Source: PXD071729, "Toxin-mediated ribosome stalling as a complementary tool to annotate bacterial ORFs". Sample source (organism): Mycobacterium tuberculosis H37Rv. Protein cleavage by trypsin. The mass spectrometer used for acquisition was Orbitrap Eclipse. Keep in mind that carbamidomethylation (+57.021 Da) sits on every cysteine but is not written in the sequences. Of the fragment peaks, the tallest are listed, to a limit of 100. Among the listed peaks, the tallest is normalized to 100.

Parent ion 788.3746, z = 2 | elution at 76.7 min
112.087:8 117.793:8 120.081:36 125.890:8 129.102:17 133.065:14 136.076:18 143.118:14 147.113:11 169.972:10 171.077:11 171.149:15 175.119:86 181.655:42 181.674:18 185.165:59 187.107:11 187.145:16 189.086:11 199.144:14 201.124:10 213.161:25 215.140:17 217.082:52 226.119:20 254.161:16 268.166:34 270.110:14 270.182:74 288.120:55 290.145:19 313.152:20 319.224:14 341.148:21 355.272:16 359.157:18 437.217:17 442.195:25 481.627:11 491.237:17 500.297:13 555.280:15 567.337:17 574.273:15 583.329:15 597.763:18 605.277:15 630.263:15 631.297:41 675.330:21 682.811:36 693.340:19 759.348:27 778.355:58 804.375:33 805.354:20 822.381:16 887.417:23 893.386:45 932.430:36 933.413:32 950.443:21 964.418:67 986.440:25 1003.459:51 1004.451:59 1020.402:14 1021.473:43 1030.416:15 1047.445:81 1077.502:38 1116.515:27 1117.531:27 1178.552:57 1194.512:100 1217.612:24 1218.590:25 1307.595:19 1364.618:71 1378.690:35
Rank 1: TDAAT[Dehydrated]LAQEAGNFER (prob. 75%); TDAATLAQE[Dehydrated]AGNFER (prob. 5%)
The fragments leave the site open.
Neutral mass: 1574.735 Da
Assigned peaks (best match): 112.087: Imm-R-NH3, 120.081: Imm-F, 175.119: y1, 189.086: a2, 217.082: b2, 226.119: internal AAT[Dehydrated], 268.166: internal AT[Dehydrated]L, 270.110: b3-H2O, 288.120: b3, 341.148: b4-H2O, 359.157: b4, 442.195: b5, 555.280: b6, 605.277: y5-NH3, 675.330: y6-H2O, 693.340: y6, 804.375: y7-H2O, 805.354: y7-NH3, 822.381: y7, 932.430: y8-H2O, 933.413: y8-NH3, 950.443: y8, 1003.459: y9-H2O, 1004.451: y9-NH3, 1021.473: y9, 1117.531: y10-NH3, 1217.612: y11